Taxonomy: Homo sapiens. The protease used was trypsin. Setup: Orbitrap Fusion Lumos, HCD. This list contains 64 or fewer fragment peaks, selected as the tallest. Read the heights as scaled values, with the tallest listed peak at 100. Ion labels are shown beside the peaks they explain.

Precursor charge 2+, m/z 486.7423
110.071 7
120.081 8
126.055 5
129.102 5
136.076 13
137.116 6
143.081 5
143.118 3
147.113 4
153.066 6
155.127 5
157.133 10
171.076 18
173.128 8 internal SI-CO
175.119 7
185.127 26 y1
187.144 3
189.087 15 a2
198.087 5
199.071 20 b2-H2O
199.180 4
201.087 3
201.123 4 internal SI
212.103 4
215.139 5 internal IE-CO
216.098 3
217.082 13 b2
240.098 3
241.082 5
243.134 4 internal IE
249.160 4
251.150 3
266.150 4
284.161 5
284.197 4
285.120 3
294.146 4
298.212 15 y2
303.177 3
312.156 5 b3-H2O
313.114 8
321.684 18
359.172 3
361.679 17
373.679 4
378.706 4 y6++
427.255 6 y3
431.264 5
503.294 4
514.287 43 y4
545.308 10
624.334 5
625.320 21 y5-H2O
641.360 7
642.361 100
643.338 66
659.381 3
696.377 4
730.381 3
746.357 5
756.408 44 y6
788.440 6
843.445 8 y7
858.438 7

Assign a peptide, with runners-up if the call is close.
#1 ESIESEIR[+10.0083] | high

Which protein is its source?
Transitional endoplasmic reticulum ATPase (VCP, P55072), residues 701 to 708.

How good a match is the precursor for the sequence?
Compared with the calculated m/z (486.7472), the error amounts to -10.1 ppm.